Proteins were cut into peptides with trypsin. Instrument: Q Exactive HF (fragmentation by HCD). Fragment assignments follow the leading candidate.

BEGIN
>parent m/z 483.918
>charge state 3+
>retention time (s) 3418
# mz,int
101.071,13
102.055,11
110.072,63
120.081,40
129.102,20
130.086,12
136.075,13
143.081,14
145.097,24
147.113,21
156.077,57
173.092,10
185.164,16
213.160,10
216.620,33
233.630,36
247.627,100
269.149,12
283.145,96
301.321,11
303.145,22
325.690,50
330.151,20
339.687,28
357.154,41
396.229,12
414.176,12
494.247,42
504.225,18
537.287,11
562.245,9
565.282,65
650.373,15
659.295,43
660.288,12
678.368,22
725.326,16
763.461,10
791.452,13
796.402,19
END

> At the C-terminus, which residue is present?
Residue: histidine (H).

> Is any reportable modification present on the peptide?
No reportable modification.

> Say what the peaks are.
y1+ 156.077 | y2+ 303.145 | y4+ 562.245 | y5+ 659.295 | y5++ 330.151 | b4+ 494.247 | b4++ 247.627 | b5+ 565.282 | b5++ 283.145 | b6+ 678.368 | b6++ 339.687 | b7+ 791.452 | b7++ 396.229 | y3-NH3+ 414.176 | a5+ 537.287 | a6+ 650.373 | a7+ 763.461 | internal-PMQF 504.225 | immonium Q 101.071 | immonium E 102.055 | immonium H 110.072 | immonium F 120.081

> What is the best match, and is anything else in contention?
REAHAILPMQFH
Match probability: 99%

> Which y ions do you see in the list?
y1, y2, y4 and y5.

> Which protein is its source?
Neurobeachin (Nbea, Q9EPN1), residues 1764 to 1775.

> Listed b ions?
b4, b5, b6 and b7.

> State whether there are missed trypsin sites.
Yes, 1; the enzyme did not cut after R1.